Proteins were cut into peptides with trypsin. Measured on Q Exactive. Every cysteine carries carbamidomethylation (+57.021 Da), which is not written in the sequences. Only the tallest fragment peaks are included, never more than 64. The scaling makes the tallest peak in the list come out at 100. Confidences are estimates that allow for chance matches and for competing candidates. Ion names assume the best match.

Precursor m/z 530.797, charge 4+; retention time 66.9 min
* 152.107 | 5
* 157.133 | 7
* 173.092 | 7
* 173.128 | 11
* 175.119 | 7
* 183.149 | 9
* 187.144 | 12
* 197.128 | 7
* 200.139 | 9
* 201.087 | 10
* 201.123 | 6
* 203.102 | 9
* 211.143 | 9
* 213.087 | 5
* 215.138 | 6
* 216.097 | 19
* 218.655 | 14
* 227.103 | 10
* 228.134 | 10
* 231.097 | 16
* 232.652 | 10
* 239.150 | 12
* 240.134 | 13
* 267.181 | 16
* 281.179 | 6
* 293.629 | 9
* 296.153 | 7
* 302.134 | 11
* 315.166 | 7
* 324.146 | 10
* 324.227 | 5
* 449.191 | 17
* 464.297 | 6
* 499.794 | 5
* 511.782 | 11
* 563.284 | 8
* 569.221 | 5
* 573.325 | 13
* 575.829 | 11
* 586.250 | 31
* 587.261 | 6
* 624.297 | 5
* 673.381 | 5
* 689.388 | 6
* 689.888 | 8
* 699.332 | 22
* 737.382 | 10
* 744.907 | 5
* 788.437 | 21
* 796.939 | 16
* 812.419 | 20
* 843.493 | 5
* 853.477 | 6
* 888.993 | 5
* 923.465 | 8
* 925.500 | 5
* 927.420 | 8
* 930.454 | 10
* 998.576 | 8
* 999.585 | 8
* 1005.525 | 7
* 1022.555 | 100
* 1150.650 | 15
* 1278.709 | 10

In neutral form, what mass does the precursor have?
Multiplying (m/z − 1.00728) by 4 gives a neutral mass of 2119.159 Da.

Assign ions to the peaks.
175.119 (y1), 449.191 (y3), 586.250 (y4), 293.629 (y4++), 699.332 (y5), 812.419 (y6), 925.500 (y7), 1022.555 (y8), 511.782 (y8++), 1150.650 (y9), 575.829 (y9++), 1278.709 (y10), 689.388 (y11++), 796.939 (y13++), 853.477 (y14++), 888.993 (y15++), 215.138 (b2), 569.221 (y4-NH3), 1005.525 (y8-NH3), 744.907 (y12-NH3++), 197.128 (b2-H2O), 187.144 (a2), 173.092 (internal EA-CO), 173.128 (internal IS-CO), 183.149 (internal PI-CO), 200.139 (internal QV-CO), 201.087 (internal EA), 201.123 (internal IS), 203.102 (internal TE-CO), 211.143 (internal PI), 213.087 (internal TE-H2O), 216.097 (internal SQ), 228.134 (internal QV), 231.097 (internal TE), 302.134 (internal TEA), 315.166 (internal SQV), 324.227 (internal PIL), 689.888 (y11++ isotope)

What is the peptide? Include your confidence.
1. LTEAISQVQKPILLHCNR [0.99]

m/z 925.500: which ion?
The ion y7 gives the peak at m/z 925.500; it corresponds to the last 7 residues (ILLHCNR), charge 1+.

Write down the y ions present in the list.
y1, y3, y4, y5, y6, y7, y8, y9, y10, y11, y13, y14 and y15.